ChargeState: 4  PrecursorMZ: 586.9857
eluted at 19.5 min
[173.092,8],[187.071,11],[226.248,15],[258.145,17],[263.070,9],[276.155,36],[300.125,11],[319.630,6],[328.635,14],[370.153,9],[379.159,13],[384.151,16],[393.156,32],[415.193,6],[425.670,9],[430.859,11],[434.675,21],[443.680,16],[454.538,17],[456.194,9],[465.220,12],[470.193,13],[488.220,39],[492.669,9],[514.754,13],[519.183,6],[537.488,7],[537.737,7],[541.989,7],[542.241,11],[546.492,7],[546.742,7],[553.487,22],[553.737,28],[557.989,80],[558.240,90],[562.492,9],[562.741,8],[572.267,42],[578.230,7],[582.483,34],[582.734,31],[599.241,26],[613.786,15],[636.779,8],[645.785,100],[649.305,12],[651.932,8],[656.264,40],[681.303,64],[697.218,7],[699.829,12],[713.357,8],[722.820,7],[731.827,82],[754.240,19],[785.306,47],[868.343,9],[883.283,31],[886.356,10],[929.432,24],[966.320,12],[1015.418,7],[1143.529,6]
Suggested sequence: REES(+79.97)DGETAM(+15.99)DVSEGHKDEK (secure, 99%)
PTMs: phosphorylation on S4 and oxidation on M10; Chemical formula: C88H142N27O44PS; Calculated monoisotopic mass: 2343.9162 Da; Intensity explained: 70%; Cleavages seen: 11 of 19; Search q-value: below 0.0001; Measured neutral mass: 2343.914 Da
Peak assignments:
[173.092,8] [int. TA],[187.071,11] [int. GE],[226.248,15] [none],[258.145,17] [y2-18],[263.070,9] [int. M(+15.99)D],[276.155,36] [y2],[300.125,11] [b5-98(2+)],[319.630,6] [none],[328.635,14] [b6-98(2+)],[370.153,9] [none],[379.159,13] [none],[384.151,16] [none],[393.156,32] [b7-98(2+)],[415.193,6] [b3],[425.670,9] [none],[430.859,11] [y11(3+)],[434.675,21] [none],[443.680,16] [b8-98(2+)],[454.538,17] [y12(3+)],[456.194,9] [none],[465.220,12] [y8(2+)],[470.193,13] [none],[488.220,39] [y13(3+)],[492.669,9] [b8(2+)],[514.754,13] [y9(2+)],[519.183,6] [b9-18(2+)],[537.488,7] [none],[537.737,7] [none],[541.989,7] [none],[542.241,11] [none],[546.492,7] [none],[546.742,7] [none],[553.487,22] [none],[553.737,28] [none],[557.989,80] [none],[558.240,90] [none],[562.492,9] [precursor-98(4+)],[562.741,8] [precursor-98(4+) iso1],[572.267,42] [y10(2+)],[578.230,7] [none],[582.483,34] [precursor-18(4+)],[582.734,31] [precursor-17(4+)],[599.241,26] [b5-98],[613.786,15] [y11-64(2+)],[636.779,8] [y11-18(2+)],[645.785,100] [y11(2+)],[649.305,12] [y12-64(2+)],[651.932,8] [none],[656.264,40] [b6-98],[681.303,64] [y12(2+)],[697.218,7] [b5],[699.829,12] [y13-64(2+)],[713.357,8] [y6],[722.820,7] [y13-18(2+)],[731.827,82] [y13(2+)],[754.240,19] [b6],[785.306,47] [b7-98],[868.343,9] [none],[883.283,31] [b7],[886.356,10] [b8-98],[929.432,24] [y8],[966.320,12] [b8-18],[1015.418,7] [none],[1143.529,6] [y10]

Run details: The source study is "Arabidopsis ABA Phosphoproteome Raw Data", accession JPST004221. Origin (species): Arabidopsis thaliana. Experimental condition: strain: Col-0; genotype: wild type; material: shoot; treatment: abscisic acid (ABA); dose: 50 µM; time: 90 min; extract: phosphopeptide enrichment (HAMMOC). Digestion of the proteins employed trypsin. For these measurements the instrument was Q Exactive and fragmentation was done by HCD.